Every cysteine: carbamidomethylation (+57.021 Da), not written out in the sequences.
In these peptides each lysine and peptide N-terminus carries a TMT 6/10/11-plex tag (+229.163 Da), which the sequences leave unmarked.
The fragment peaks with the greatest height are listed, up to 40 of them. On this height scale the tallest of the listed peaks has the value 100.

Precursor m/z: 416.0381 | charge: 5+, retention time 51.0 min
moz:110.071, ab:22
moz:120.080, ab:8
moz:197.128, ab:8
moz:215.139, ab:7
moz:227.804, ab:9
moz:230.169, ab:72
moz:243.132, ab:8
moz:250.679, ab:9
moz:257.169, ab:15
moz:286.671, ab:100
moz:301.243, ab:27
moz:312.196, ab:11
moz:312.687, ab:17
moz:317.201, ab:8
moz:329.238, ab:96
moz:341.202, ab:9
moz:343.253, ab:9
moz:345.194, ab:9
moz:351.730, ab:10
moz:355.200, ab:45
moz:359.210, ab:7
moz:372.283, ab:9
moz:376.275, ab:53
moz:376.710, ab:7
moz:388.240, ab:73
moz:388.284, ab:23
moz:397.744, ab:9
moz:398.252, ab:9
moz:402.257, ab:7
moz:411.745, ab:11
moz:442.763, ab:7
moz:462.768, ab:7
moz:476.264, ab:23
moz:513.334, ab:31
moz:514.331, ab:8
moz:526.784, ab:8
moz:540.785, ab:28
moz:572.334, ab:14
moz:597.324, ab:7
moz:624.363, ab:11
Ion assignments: {"110.071": "Imm-H", "215.139": "internal LE-CO", "230.169": "whole tag", "243.132": "internal LE", "257.169": "y2++", "286.671": "b3++", "312.687": "y3-NH3++", "355.200": "b4++", "376.275": "y1", "411.745": "b5++", "476.264": "b6++", "513.334": "y2", "540.785": "b7++", "572.334": "b3", "597.324": "b8++", "624.363": "y3-NH3"}
Proposed peptides:
  RADHLEELLEQHK | 0.99
Intensity explained: 55%
Bonds covered: 8 of 12
Protein: Centrosomal protein of 131 kDa (Cep131, Q62036)
Location: 1041-1053
Protein's organism: Mus musculus

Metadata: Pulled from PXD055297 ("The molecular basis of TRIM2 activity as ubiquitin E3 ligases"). Organisms in this study: Homo sapiens and Mus musculus. Experimental condition: method: TMT isobaric labelling, high pH reversed-phase fractionation, nanoLC-MS/MS DDA; fraction: fraction 11. The enzyme used for digestion was trypsin. Spectra were acquired by HCD fragmentation.